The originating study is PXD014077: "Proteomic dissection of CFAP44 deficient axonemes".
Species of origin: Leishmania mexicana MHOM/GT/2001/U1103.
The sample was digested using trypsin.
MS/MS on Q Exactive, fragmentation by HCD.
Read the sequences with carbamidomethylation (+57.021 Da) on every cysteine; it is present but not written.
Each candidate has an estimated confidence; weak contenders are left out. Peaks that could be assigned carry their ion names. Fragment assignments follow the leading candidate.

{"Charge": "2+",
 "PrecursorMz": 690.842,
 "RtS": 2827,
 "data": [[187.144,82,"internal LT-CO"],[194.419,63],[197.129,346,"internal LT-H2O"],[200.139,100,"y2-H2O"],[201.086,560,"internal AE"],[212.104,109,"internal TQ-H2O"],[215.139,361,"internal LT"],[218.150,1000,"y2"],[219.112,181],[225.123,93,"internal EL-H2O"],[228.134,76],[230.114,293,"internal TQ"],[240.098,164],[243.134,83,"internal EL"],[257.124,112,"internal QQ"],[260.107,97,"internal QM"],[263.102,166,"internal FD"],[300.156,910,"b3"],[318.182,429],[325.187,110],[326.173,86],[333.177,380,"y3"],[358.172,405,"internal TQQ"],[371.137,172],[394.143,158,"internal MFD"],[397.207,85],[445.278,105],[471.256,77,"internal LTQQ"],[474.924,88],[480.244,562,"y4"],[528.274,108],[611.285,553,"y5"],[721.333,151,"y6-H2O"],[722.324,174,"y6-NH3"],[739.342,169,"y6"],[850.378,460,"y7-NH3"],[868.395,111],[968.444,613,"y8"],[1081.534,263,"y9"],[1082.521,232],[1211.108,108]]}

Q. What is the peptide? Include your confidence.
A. VAELTQQMFDAK, near certain, 99%

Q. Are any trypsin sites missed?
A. No site was missed.

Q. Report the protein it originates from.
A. Tubulin beta chain (LMXM_32_0794, E9B3R4), residues 336 to 347; it is shared, with other genes numbering 3.